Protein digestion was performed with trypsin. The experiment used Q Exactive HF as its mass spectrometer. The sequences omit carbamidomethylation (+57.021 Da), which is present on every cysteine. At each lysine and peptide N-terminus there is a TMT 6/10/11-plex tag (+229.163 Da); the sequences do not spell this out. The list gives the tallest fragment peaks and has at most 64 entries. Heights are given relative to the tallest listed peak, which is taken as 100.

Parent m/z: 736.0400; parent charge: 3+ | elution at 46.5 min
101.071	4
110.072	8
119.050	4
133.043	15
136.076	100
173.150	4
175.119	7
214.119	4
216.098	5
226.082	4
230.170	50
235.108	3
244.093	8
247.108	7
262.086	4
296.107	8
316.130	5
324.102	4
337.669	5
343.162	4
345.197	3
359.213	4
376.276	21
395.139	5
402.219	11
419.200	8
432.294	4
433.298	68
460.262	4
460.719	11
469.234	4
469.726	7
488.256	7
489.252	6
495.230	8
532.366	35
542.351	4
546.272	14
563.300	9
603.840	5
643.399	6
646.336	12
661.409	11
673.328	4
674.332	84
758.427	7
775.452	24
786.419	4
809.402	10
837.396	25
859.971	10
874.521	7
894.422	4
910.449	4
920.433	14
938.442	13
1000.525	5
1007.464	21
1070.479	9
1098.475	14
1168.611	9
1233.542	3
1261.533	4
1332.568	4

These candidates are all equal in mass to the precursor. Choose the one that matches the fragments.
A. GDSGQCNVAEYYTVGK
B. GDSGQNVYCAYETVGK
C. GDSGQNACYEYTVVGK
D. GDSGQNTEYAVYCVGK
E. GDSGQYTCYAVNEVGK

Candidate E.

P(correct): 0.90
Explained peaks: imm(Q) (101.071); imm(C(cam)) (133.043); imm(Y) (136.076); VN internal (214.119); NE-CO internal (216.098); NE-H2O internal (226.082); intact tag (230.170); YA internal (235.108); NE internal (244.093); TC internal (262.086); CY-CO internal (296.107); CY internal (324.102); VNE internal (343.162); y1 (376.276); CYA internal (395.139); b2 (402.219); y2 (433.298); b3 (489.252); y3 (532.366); b4 (546.272); y4-H2O (643.399); a5 (646.336); y4 (661.409); b5 (674.332); y5-NH3 (758.427); y5 (775.452); a6 (809.402); b6 (837.396); y6 (874.521); y14-NH3 2+ (894.422); a7 (910.449); b7-H2O (920.433); b7 (938.442); a8 (1070.479); b8 (1098.475); a9 (1233.542); b9 (1261.533); b10 (1332.568)